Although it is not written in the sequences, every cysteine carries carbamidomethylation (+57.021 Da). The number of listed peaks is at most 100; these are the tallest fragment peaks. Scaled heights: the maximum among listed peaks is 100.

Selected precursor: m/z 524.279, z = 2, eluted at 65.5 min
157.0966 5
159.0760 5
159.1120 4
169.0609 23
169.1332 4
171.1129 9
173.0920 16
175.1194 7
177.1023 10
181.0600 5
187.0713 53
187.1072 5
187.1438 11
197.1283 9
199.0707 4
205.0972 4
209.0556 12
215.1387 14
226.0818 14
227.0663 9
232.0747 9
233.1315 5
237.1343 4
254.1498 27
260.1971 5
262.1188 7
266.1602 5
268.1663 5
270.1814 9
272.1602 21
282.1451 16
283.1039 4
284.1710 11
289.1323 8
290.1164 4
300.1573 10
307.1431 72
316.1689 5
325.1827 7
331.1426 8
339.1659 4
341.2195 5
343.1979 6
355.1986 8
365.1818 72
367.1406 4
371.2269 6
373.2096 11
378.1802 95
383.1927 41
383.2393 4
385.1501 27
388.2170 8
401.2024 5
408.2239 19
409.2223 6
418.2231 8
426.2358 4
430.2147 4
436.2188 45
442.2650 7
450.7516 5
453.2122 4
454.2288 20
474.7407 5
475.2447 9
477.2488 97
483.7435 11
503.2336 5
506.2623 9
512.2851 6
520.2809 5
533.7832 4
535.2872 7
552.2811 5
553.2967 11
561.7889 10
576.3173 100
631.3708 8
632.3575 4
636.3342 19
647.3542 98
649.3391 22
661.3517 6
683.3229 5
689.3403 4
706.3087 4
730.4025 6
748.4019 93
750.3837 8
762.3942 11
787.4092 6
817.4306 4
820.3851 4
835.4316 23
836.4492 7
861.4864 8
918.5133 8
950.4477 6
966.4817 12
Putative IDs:
* EGLTAVVACK | almost certain
Mods: only the fixed ones; Elemental formula: C44H78N12O15S; Monoisotopic mass: 1046.5430 Da; Matched intensity: 59%; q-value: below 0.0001; Taxon: Aquifex aeolicus
Identified fragments: 159.08 is a2 | 169.06 is b2-H2O | 171.11 is internal-GL | 173.09 is internal-TA | 187.07 is b2 | 187.14 is internal-LT-CO | 197.13 is internal-LT-H2O | 215.14 is internal-LT | 232.07 is internal-AC | 270.18 is internal-AVV | 272.16 is a3 | 282.15 is b3-H2O | 289.13 is y2-H2O | 290.12 is y2-NH3 | 300.16 is b3 | 307.14 is y2 | 331.14 is internal-VAC | 341.22 is internal-AVVA | 343.20 is internal-GLTA | 371.23 is internal-TAVV | 373.21 is a4 | 378.18 is y3 | 383.19 is b4-H2O | 401.20 is b4 | 430.21 is internal-VVAC | 450.75 is y9-H2O++ | 454.23 is b5-H2O | 477.25 is y4 | 553.30 is b6-H2O | 576.32 is y5 | 647.35 is y6 | 748.40 is y7 | 861.49 is y8 | 918.51 is y9

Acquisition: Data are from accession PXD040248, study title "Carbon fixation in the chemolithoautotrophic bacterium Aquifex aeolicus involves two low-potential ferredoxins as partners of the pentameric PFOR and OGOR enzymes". The analysed material came from Aquifex aeolicus. Shotgun proteomic profiling of the chemolithoautotrophic hyperthermophile Aquifex aeolicus grown on hydrogen, thiosulfate and CO2, to check which carbon fixation enzymes (reverse TCA cycle, putative Wood-Ljungdahl-like pathway) are produced. These two runs are duplicate total-protein extracts prepared with the S-Trap method; there is no experimental contrast. Sample details: strain: VF5; material: cells; medium: SME mineral medium with thiosulfate under H2/CO2; time: late exponential phase; extract: total protein extract (5% SDS), S-Trap digestion. Digest: trypsin. Spectra were acquired by HCD fragmentation; the instrument was Q Exactive.